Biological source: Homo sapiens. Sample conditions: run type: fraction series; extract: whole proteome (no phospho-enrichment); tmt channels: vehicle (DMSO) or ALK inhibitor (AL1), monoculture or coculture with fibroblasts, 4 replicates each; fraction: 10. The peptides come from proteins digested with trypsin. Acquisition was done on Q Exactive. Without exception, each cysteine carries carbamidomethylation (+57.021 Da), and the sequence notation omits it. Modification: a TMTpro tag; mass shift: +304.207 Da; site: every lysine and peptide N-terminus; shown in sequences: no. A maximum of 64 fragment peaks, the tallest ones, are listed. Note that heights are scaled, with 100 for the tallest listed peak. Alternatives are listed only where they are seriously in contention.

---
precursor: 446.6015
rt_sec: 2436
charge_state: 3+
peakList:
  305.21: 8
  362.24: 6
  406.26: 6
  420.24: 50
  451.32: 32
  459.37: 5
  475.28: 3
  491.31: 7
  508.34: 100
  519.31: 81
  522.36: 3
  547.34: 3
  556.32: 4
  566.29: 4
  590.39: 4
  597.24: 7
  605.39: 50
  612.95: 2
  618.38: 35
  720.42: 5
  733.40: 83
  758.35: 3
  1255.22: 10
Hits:
- DVVDPGK, 0.99
Molecular formula: C47[13C]14H102N10[15N]4O18; Calculated mass: 1336.7848 Da; Precursor error: -1.6 ppm; Bonds covered: 6 of 6; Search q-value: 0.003; Organism: Homo sapiens
Interpreted peaks:
305.21  whole tag
420.24  b1
451.32  y1
491.31  a2
508.34  y2
519.31  b2
605.39  y3
618.38  b3
720.42  y4
733.40  b4